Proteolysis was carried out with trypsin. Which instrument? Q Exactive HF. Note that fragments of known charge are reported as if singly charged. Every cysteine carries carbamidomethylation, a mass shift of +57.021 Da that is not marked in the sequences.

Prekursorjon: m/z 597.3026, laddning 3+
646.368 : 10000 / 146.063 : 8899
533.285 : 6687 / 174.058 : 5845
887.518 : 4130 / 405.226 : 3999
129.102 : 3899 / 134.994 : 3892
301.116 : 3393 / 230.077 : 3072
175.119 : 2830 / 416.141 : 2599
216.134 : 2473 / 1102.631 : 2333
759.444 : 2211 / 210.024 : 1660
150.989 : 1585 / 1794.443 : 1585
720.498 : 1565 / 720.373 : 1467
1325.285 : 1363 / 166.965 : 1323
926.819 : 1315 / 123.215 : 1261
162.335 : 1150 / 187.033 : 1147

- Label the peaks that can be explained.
  175.119: y1 +R; 405.226: y3 +MV; 533.285: y4 +Q; 646.368: y5 +L; 759.444: y6 +I; 887.518: y7 +Q; 1102.631: y9 +SK; 174.058: b1 +[+42.0106]-M; 146.063: a1; 216.134: int. SK; 230.077: int. ND; 301.116: int. NDA; 416.141: int. NDAD

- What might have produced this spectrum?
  {"[+42.0106]-MNDADVSKQILQMVR": "secure"}

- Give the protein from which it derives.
  Vacuolar ATP synthase subunit E (LOC100841638, A0A0Q3GCU2), residues 1 to 15.

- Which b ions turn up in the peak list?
  b1.